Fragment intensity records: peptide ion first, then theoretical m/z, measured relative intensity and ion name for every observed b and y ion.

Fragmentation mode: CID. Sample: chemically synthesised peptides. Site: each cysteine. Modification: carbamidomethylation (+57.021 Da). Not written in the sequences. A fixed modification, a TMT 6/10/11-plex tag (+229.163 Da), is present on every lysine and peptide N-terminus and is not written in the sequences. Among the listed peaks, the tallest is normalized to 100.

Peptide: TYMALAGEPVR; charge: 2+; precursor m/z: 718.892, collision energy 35
274.187, 1 y2;
331.218, 17 b1;
371.240, 58 y3;
494.281, 23 b2;
500.283, 3 y4;
557.304, 19 y5;
625.322, 33 b3;
628.341, 33 y6;
696.359, 76 b4;
741.425, 24 y7;
809.443, 52 b5;
812.462, 36 y8;
880.480, 46 b6;
937.501, 22 b7;
943.503, 31 y9;
1066.544, 100 b8;
1106.566, 44 y10;
1163.597, 5 b9;
1262.665, 16 b10

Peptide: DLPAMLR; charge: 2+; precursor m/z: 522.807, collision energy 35
175.119, 23 y1;
288.203, 3 y2;
345.197, 69 b1;
419.243, 2 y3;
458.281, 34 b2;
490.281, 3 y4;
555.334, 3 b3;
587.333, 47 y5;
626.371, 59 b4;
700.417, 89 y6;
757.412, 100 b5;
870.496, 45 b6

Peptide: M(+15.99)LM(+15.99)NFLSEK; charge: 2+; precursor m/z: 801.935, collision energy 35
376.276, 100 y1;
377.206, 32 b1;
490.290, 18 b2;
505.318, 22 y2;
557.294, 4 y7++;
592.350, 74 y3;
637.325, 14 b3;
705.434, 54 y4;
751.368, 44 b4;
852.503, 28 y5;
898.436, 20 b5;
966.546, 42 y6;
1011.521, 46 b6;
1098.552, 18 b7;
1113.581, 22 y7;
1226.665, 48 y8;
1227.595, 58 b8

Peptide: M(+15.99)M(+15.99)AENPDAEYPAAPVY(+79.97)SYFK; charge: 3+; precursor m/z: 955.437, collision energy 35
343.707, 2 y3++;
376.276, 19 y1;
377.206, 4 b1;
523.344, 7 y2;
524.241, 3 b2;
558.272, 3 y6++;
595.278, 2 b3;
606.799, 46 y7++;
642.317, 17 y8++;
677.836, 3 y9++;
686.407, 4 y3;
724.321, 6 b4;
726.362, 100 y10++;
773.440, 6 y4;
807.894, 15 y11++;
838.364, 17 b5;
872.415, 9 y12++;
907.934, 12 y13++;
935.416, 33 b6;
965.447, 1 y14++;
1013.974, 3 y15++;
1016.469, 9 y5;
1050.443, 7 b7;
1070.995, 4 y16++;
1115.538, 2 y6;
1121.480, 6 b8;
1135.516, 2 y17++;
1171.035, 2 y18++;
1212.590, 45 y7;
1250.523, 17 b9;
1283.627, 4 y8;
1354.665, 3 y9;
1413.586, 33 b10;
1451.717, 9 y10;
1581.676, 3 b12;
1652.713, 8 b13

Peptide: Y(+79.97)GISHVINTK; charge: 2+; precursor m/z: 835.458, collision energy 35
376.276, 29 y1;
473.200, 12 b1;
477.323, 15 y2;
483.736, 4 b6++;
530.221, 6 b2;
591.366, 53 y3;
599.361, 1 y9++;
643.305, 21 b3;
704.450, 55 y4;
730.337, 9 b4;
803.519, 100 y5;
867.396, 14 b5;
940.578, 27 y6;
966.465, 40 b6;
1027.610, 29 y7;
1079.549, 32 b7;
1140.694, 3 y8;
1193.592, 14 b8;
1197.715, 16 y9;
1294.639, 5 b9